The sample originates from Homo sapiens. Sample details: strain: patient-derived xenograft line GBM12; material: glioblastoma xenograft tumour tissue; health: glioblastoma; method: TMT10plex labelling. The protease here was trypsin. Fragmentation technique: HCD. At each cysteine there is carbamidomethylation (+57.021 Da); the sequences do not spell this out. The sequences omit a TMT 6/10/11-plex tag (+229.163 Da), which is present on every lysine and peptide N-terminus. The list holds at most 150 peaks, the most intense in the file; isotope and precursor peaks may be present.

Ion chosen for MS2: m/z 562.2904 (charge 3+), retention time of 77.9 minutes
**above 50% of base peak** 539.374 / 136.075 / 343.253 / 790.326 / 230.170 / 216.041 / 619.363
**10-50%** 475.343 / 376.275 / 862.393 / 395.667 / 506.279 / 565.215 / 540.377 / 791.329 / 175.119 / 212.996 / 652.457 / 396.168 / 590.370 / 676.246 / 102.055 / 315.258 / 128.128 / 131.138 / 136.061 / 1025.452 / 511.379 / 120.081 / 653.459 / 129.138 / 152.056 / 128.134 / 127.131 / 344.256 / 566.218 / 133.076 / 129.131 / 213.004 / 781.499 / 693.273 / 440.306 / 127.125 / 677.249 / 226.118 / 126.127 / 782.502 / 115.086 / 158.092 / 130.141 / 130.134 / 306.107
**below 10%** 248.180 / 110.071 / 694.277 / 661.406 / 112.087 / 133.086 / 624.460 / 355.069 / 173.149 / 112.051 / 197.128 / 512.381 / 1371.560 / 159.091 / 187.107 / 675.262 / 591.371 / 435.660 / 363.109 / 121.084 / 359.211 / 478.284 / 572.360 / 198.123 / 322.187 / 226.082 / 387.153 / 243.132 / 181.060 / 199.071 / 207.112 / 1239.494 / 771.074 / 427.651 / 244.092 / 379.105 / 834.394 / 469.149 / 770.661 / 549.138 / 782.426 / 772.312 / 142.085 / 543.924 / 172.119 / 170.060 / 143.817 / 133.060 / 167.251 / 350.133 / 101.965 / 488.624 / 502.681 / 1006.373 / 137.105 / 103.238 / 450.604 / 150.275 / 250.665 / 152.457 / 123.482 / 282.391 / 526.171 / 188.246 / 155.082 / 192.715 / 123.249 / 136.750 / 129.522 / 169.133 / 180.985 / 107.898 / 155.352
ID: IPVIENPQY(+79.97)FR - secure, 99%
Elemental formula: C73[13C]4H119N17[15N]O22P | Calculated monoisotopic mass: 1683.8588 Da | Error: -5.6 ppm | Matched intensity: 62% | Bond coverage: 10 of 10 | From protein: NT-3 growth factor receptor (NTRK3, Q16288) | Organism: Homo sapiens | Observed mass: 1683.849 Da | Order not fixed by the main ion series: none
Peaks accounted for:
| m/z | ion |
|---|---|
| 102.055 | Imm-E |
| 112.087 | Imm-R-NH3 |
| 120.081 | Imm-F |
| 126.127 | reporter ion |
| 127.125 | reporter ion |
| 127.131 | reporter ion |
| 128.128 | reporter ion |
| 128.134 | reporter ion |
| 129.131 | reporter ion |
| 129.138 | reporter ion |
| 130.134 | reporter ion |
| 130.141 | reporter ion |
| 131.138 | reporter ion |
| 136.075 | Imm-Y |
| 158.092 | y1-NH3 |
| 169.133 | PV-CO internal |
| 175.119 | y1 |
| 197.128 | PV internal |
| 198.123 | PQ-CO internal |
| 216.041 | Imm-Y(ph) |
| 226.082 | EN-H2O internal |
| 226.118 | PQ internal |
| 230.170 | intact tag |
| 243.132 | IE internal |
| 244.092 | EN internal |
| 315.258 | a1 |
| 322.187 | y2 |
| 343.253 | b1 |
| 344.256 | b1 M+1 |
| 387.153 | y5-NH3(2+) |
| 395.667 | y5(2+) |
| 396.168 | y5(2+) M+1 |
| 440.306 | b2 |
| 469.149 | PQY(+79.97) internal |
| 511.379 | a3 |
| 512.381 | a3 M+1 |
| 539.374 | b3 |
| 540.377 | b3 M+1 |
| 565.215 | y3 |
| 566.218 | y3 M+1 |
| 624.460 | a4 |
| 652.457 | b4 |
| 653.459 | b4 M+1 |
| 675.262 | y4-H2O |
| 676.246 | y4-NH3 |
| 677.249 | y4-NH3 M+1 |
| 693.273 | y4 |
| 694.277 | y4 M+1 |
| 781.499 | b5 |
| 782.502 | b5 M+1 |
| 790.326 | y5 |
| 791.329 | y5 M+1 |